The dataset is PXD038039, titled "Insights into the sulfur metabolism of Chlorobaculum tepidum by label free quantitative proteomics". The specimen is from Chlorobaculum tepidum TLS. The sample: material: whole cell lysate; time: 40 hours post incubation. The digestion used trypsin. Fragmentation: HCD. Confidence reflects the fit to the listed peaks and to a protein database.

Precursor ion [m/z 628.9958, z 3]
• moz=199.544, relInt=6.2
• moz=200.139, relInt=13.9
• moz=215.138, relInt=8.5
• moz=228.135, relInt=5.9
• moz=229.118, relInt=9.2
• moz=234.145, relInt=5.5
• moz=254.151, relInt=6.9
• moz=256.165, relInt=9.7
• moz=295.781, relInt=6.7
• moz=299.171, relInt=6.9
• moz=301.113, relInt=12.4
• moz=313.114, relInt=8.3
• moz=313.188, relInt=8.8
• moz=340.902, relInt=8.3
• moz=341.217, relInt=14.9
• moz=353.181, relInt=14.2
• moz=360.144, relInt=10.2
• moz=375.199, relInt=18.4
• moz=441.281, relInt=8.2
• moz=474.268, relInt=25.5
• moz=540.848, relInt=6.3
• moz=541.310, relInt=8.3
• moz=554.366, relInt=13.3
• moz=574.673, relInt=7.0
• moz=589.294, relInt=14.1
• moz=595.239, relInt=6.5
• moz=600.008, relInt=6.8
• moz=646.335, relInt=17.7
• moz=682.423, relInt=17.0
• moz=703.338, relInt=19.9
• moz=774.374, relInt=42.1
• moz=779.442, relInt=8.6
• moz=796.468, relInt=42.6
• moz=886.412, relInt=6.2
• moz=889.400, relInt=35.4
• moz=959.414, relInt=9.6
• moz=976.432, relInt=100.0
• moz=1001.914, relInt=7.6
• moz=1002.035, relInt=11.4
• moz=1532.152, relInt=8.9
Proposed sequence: AAIKGLQNISDANDVAER (very high)
PTMs: none | Molecular formula: C78H133N25O29 | Theoretical neutral mass: 1883.9701 Da | Bond coverage: 12 of 17 | Protein: Small ribosomal subunit protein uS5 (rpsE, Q8KAI8) | Location: 144-161 | Stretches of unproven order: A1-I3, K4-G5, A16-R18
Peak annotations:
200.139,internal NI-CO
228.135,internal NI
256.165,b(3)
299.171,internal GLQ
301.113,internal DAN
375.199,y(3)
441.281,b(5)
474.268,y(4)
554.366,b(6)
589.294,y(5)
682.423,b(7)
703.338,y(6)
774.374,y(7)
779.442,b(8)-NH3
796.468,b(8)
889.400,y(8)
959.414,y(9)-NH3
976.432,y(9)